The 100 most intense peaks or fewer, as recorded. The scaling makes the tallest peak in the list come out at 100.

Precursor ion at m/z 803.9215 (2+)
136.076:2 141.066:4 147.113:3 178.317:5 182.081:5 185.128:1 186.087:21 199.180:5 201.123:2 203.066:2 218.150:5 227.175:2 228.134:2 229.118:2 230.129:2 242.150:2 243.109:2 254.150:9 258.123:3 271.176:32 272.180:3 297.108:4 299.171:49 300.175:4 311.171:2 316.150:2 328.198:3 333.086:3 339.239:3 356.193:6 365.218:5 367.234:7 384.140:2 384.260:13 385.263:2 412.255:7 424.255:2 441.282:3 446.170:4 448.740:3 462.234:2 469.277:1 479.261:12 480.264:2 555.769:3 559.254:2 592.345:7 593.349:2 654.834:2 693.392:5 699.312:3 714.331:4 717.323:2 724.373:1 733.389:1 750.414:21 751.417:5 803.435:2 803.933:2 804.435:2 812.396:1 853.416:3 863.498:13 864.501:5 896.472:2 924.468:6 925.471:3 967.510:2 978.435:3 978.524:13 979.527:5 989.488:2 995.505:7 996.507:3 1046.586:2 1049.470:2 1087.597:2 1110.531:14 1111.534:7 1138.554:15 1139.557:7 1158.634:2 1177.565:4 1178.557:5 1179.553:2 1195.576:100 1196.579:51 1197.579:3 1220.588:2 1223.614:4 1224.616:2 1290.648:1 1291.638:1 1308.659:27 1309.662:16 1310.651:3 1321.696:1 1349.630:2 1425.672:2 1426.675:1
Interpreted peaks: 1195.576 y11, 1196.579 y11 13C, 299.171 b4, 271.176 a4, 1308.659 y12, 750.414 y7, 186.087 b3, 1309.662 y12 13C, 1138.554 y10, 863.498 y8, 384.260 a5, 978.524 y9, 479.261 y4, 592.345 y5, 1139.557 y10 13C, 412.255 b5, 751.417 y7 13C, 979.527 y9 13C, 1178.557 y11-NH3, 864.501 y8 13C, 693.392 y6, 365.218 y3, 218.150 y2, 199.180 internal LI-CO, 1177.565 y11-H2O, 446.170 internal IGC[Carbamidomethyl]D, 300.175 b4 13C, 1197.579 y11 13C2, 147.113 y1, 441.282 a6, 333.086 internal GC[Carbamidomethyl]D, 272.180 a4 13C, 480.264 y4 13C, 227.175 internal LI, 654.834 y12^2, 229.118 internal DL, 228.134 internal LN, 385.263 a5 13C, 1179.553 y11-NH3 13C, 201.123 y2-NH3, 593.349 y5 13C, 462.234 y4-NH3, 242.150 internal GAL, 1291.638 y12-NH3, 1290.648 y12-H2O, 185.128 internal AL, 469.277 b6, 733.389 y7-NH3
ID: GGALIGC[Carbamidomethyl]DLGTLNFAK
Estimated confidence: high
Molecular formula: C70H115N19O22S | Error: +6.2 ppm | Matched intensity: 75% | Cleavages seen: 13 of 15 | Order not shown by the fragments: G1-A3
Probable co-eluting peptide: AWEGRNPLADLSDY (2+), giving 182.081 y1, 258.123 b2, 297.108 y2, 384.140 y3, 714.331 b6, 924.468 b8, 995.505 b9, 1110.531 b10, 1220.588 y11, 1223.614 b11, 1310.651 b12, 1349.630 y12, 1425.672 b13

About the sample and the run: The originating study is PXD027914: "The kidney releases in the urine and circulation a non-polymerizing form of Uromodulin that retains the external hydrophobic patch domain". Recorded for this sample: organism: Homo sapiens; method: Orbitrap Fusion Lumos, trypsin digest, EThcD. The digest was prepared with trypsin. Fragmented by HCD.